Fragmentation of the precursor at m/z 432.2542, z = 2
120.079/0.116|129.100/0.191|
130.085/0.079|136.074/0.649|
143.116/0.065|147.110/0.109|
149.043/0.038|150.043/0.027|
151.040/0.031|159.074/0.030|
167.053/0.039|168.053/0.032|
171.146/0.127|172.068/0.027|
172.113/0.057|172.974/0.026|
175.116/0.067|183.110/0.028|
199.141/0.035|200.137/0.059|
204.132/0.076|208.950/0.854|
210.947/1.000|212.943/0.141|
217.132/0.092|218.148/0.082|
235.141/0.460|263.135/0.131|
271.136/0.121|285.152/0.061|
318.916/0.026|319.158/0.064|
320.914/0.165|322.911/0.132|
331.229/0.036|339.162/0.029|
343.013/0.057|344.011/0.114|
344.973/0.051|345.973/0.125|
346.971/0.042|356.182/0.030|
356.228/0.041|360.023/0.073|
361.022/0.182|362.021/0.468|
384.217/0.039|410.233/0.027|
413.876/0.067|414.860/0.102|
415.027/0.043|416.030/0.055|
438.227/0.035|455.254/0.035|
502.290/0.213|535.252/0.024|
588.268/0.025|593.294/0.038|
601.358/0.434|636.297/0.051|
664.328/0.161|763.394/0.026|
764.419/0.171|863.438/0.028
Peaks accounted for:
| m/z | ion |
|---|---|
| 147.110 | y1 |
| 218.148 | y2 |
| 331.229 | y3 |
| 502.290 | y5 |
| 601.358 | y6 |
| 764.419 | y7 |
| 263.135 | b2 |
| 129.100 | y1-H2O |
| 130.085 | y1-NH3 |
| 200.137 | y2-H2O |
| 235.141 | a2 |
| 271.136 | int(VGN) |
| 285.152 | int(GNL) |
| 384.217 | int(VGNL) |
| 136.074 | imm Y |
Candidates, best first:
1. VYVGNLAK: near certain, 99%
Modifications: none | Molecular formula: C40H66N10O11 | Calculated monoisotopic mass: 862.4913 Da | Mass error: +3.0 ppm | Explained intensity: 35% | Order taken from the database: G4-N5

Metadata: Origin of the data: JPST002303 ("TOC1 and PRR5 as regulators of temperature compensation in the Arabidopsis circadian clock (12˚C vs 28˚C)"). The sample was taken from Arabidopsis thaliana. The digestion used trypsin. Fragmentation by HCD; spectra measured on Orbitrap Exploris 480.